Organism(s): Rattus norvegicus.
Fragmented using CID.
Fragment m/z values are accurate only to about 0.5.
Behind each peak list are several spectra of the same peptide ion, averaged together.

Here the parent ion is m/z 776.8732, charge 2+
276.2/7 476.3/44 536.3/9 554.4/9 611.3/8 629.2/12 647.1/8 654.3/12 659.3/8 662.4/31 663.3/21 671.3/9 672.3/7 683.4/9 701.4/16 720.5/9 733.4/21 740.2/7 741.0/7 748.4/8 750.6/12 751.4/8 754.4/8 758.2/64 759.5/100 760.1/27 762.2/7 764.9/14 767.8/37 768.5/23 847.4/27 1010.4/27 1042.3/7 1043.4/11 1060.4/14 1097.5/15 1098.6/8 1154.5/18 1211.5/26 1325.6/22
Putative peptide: LNNGGSYNAWSIEK
Confidence: 99%
Chemical formula: C68H101N19O23
Monoisotopic mass: 1551.7318 Da
Intensity explained: 43%
Fragment annotation: y2 276.2; y4 476.3; y5 662.4; y6 733.4; y7 847.4; y8 1010.4; y9 1097.5; y10 1154.5; y11 1211.5; y12 1325.6; y13^2+ 720.5; y12-18^2+ 654.3; b10-17 1060.4; parent-18^2+ 767.8; y9 isotope 1098.6